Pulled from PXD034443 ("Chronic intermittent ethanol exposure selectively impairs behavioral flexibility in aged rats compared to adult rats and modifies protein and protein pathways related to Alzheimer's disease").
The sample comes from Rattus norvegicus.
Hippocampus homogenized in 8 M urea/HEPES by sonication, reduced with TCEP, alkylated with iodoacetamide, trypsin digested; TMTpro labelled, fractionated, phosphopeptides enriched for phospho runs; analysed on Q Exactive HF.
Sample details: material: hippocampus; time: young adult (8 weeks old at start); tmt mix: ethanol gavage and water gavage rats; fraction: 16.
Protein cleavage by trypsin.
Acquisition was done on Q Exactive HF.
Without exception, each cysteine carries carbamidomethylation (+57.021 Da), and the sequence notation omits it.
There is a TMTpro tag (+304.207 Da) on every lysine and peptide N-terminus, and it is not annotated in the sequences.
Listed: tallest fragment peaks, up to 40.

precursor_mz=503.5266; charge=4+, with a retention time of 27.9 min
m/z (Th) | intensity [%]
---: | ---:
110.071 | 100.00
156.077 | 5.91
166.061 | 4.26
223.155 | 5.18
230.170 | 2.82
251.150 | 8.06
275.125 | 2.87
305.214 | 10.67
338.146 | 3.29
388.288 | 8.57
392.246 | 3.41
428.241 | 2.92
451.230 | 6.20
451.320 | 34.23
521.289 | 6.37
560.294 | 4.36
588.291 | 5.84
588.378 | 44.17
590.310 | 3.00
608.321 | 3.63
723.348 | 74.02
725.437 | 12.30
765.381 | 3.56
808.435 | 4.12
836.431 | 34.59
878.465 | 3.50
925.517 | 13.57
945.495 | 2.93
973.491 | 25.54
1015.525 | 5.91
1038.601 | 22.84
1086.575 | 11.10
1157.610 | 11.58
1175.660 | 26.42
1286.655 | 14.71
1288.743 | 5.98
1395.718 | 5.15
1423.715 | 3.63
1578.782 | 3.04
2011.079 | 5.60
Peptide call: SESDIHLAEHHK
Certainty: 0.99
Modifications: only the fixed ones
Error: -0.3 ppm
Protein: Neurobeachin (Nbea, A0A8I6AP41)
Measured neutral mass: 2010.077 Da
Ion assignments:
m/z 110.071: Imm-H
m/z 223.155: int. IH-CO
m/z 251.150: int. IH
m/z 275.125: int. HH
m/z 305.214: tag ion
m/z 338.146: int. AEH
m/z 392.246: b1
m/z 451.230: int. HLAE
m/z 451.320: y1
m/z 521.289: b2
m/z 588.378: y2
m/z 590.310: b3-H2O
m/z 608.321: b3
m/z 723.348: b4
m/z 725.437: y3
m/z 808.435: a5
m/z 836.431: b5
m/z 925.517: y5
m/z 945.495: a6
m/z 973.491: b6
m/z 1038.601: y6
m/z 1086.575: b7
m/z 1157.610: b8
m/z 1175.660: y7
m/z 1286.655: b9
m/z 1288.743: y8
m/z 1395.718: a10
m/z 1423.715: b10
m/z 2011.079: parent